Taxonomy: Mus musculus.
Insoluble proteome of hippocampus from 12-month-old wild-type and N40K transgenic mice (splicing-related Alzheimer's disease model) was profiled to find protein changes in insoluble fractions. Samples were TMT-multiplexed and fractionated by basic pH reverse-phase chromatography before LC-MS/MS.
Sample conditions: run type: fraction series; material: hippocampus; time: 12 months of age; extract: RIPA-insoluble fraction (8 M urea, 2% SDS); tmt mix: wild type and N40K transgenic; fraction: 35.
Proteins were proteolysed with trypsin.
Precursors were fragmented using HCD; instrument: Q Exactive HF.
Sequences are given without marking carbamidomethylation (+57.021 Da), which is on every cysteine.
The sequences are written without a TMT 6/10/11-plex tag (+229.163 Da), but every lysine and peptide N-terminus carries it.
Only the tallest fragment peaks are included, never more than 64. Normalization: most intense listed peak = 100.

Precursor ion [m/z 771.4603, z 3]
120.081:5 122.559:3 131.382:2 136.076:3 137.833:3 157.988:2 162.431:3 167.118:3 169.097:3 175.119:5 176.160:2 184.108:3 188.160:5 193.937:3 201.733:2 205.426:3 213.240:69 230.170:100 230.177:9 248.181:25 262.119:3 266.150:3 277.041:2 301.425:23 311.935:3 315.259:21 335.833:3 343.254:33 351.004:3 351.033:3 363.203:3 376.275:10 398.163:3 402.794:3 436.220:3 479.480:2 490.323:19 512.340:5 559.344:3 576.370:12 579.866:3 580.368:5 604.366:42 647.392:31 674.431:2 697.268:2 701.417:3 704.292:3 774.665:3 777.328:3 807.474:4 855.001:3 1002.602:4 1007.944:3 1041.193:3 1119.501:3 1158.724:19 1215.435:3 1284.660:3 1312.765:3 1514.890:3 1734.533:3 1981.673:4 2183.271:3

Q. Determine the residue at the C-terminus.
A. Lysine, written K.

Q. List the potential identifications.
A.
1) LFNPPPASTPGKPSSK - 0.99

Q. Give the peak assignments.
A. 376.275 is y1 +K | 647.392 is y4 +PSS | 1158.724 is y7 +PGK | 579.866 is y7++ | 1514.890 is y11 | 855.001 is y13++ +PP | 343.254 is b1 +L | 490.323 is b2 +F | 604.366 is b3 +N | 701.417 is b4 +P | 315.259 is a1 | 576.370 is a3 | 266.150 is int(PPA) | 363.203 is int(PPPA) | 512.340 is int(PGK) | 120.081 is immonium F | 230.170 is tag ion

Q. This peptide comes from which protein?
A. Transmembrane anterior posterior transformation protein 1 (Tapt1, Q4VBD2), residues 464 to 479.

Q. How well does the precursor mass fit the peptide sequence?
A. Theoretical m/z = 771.4576, thus error = +3.6 ppm.

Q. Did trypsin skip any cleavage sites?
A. There are none.

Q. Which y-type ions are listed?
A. y1, y4, y7, y11 and y13.